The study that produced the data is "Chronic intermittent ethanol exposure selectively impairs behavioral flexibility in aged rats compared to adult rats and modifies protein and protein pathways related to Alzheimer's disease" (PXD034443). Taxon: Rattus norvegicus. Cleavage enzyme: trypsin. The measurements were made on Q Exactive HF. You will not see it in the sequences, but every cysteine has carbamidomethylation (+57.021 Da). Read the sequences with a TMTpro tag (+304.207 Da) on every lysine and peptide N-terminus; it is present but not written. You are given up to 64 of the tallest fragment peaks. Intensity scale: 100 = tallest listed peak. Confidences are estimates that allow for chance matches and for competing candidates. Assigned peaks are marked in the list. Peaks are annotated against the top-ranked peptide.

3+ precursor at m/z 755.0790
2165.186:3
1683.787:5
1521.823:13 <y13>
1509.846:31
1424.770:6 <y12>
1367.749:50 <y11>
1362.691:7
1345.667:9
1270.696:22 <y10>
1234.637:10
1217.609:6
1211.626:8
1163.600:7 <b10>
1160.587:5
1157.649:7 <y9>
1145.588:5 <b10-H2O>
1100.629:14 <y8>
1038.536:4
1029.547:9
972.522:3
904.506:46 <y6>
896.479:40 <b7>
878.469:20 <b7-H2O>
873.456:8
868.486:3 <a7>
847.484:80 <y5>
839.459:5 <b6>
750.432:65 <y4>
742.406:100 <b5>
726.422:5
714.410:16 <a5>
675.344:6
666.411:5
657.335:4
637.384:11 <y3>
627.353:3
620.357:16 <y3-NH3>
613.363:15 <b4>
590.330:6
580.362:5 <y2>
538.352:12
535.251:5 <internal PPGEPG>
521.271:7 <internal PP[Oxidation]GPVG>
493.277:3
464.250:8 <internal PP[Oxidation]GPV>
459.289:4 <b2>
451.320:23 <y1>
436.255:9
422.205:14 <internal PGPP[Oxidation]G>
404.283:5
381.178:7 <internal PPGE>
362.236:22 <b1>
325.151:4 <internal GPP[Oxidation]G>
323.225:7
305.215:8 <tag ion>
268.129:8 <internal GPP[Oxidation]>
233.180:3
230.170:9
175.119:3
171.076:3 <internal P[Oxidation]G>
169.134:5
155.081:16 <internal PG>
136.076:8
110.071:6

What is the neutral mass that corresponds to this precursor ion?
From (m/z − 1.00728) × 3 we get 2262.215 Da.

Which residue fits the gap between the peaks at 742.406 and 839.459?
For a gap of 97.053, the match is proline (P), with residue mass 97.053.

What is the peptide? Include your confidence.
GPPGEPGPP[Oxidation]GPVGPP[Oxidation]GEK (very likely, 90%)